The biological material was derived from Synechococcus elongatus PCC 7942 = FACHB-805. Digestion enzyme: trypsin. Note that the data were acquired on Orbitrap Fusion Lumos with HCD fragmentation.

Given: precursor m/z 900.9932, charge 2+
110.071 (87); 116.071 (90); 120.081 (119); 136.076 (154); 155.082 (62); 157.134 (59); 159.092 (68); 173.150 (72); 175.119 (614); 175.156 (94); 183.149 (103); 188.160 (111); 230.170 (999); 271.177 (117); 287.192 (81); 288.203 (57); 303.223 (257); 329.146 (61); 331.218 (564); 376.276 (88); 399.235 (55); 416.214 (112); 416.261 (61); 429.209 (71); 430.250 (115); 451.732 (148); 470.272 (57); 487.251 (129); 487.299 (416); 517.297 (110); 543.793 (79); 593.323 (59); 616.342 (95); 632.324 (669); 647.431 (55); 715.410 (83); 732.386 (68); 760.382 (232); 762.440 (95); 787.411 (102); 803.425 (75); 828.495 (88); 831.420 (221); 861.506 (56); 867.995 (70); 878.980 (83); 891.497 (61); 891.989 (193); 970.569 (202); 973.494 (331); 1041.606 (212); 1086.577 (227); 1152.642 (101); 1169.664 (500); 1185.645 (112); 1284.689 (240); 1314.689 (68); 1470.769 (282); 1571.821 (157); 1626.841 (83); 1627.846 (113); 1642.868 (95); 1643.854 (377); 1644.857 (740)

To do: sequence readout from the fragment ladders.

The precursor is at m/z 900.9932, its charge is 2+, and its neutral mass is 1799.972 Da.

y series, read from the C-terminus, beginning at water plus a proton (19.018):
y1 175.119: +156.101 = R
y2 288.203: +113.084 = L/I
y(n) 416.261: +128.058 = a mass that would fit Q, or A + G
y(n) 487.299: +71.038 = A
y(n) 616.342: +129.043 = E
y(n) 715.410: +99.068 = V
y(n) 828.495: +113.085 = L/I
y(n) 970.569: +142.074 = perhaps A + A
y(n) 1041.606: +71.037 = A
y(n) 1169.664: +128.058 = Q
y(n) 1284.689: +115.025 = D
y(n) 1470.769: +186.080 = W
From the last y ion to the whole peptide (MH+): 330.21 = T with the terminal +229.16

Start at 1.007 (a proton) and follow the b series from the N-terminus:
b1 331.218: +330.211 = T with the terminal +229.16
b2 517.297: +186.079 = W
b3 632.324: +115.027 = D
b4 760.382: +128.058 = Q
b5 831.420: +71.038 = A
b7 973.494: +142.074 = perhaps A + A
b8 1086.577: +113.083 = L/I
b9 1185.645: +99.068 = V
b10 1314.689: +129.044 = E

These steps get as far as (tmt)-TWDQA<gap 142.074>LVEA<gap 128.058>LR, leaving the gaps open. Leu and Ile weigh the same, so both are written L.

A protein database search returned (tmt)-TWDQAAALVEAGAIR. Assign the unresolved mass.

- AA: calculated 142.074, observed 142.074
- GA: calculated 128.059, observed 128.058
The peptide's calculated mass is 1799.973 Da.

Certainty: 0.99
Identified fragments:
m/z 159.092: imm W
m/z 175.119: y1
m/z 230.170: cleaved tag
m/z 271.177: y2-17
m/z 288.203: y2
m/z 303.223: a1
m/z 329.146: internal EAGA
m/z 331.218: b1
m/z 399.235: y4-17
m/z 416.261: y4
m/z 470.272: y5-17
m/z 487.299: y5
m/z 517.297: b2
m/z 616.342: y6
m/z 632.324: b3
m/z 715.410: y7
m/z 732.386: a4
m/z 760.382: b4
m/z 803.425: a5
m/z 828.495: y8
m/z 831.420: b5
m/z 891.989: precursor-18^2+
m/z 970.569: y10
m/z 973.494: b7
m/z 1041.606: y11
m/z 1086.577: b8
m/z 1152.642: y12-17
m/z 1169.664: y12
m/z 1185.645: b9
m/z 1284.689: y13
m/z 1314.689: b10
m/z 1470.769: y14